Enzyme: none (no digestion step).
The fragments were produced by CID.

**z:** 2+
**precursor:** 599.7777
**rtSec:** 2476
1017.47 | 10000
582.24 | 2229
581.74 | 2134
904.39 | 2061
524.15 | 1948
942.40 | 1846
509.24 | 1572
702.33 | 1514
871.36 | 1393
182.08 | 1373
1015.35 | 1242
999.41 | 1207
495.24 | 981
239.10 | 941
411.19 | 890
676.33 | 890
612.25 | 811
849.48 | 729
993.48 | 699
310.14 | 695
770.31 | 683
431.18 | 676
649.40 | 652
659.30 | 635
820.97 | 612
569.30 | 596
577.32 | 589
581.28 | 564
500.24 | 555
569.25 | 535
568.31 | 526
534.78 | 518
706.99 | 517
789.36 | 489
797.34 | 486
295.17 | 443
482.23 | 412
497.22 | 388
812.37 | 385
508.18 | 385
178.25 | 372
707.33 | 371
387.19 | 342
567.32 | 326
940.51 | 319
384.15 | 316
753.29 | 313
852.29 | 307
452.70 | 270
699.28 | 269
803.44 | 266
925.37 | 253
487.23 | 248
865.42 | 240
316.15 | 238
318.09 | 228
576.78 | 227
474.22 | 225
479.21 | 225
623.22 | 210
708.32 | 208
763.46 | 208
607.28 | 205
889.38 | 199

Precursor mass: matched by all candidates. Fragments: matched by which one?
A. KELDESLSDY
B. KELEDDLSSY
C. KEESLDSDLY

Final answer: C, KEESLDSDLY. Number of matched b and y ions: 5 for A, 4 for B and 13 for C.

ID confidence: secure
Annotated peaks: {"1017.47": "b9", "904.39": "b8", "509.24": "b9++", "702.33": "b6", "182.08": "y1", "612.25": "y5", "431.18": "int. LDSD", "569.30": "b5-H2O", "500.24": "b9-H2O++", "789.36": "b7", "295.17": "y2", "497.22": "y4", "812.37": "y7", "707.33": "y6-H2O", "387.19": "b3", "452.70": "b8++", "316.15": "int. SLD", "318.09": "int. DSD", "474.22": "b4", "479.21": "y4-H2O"}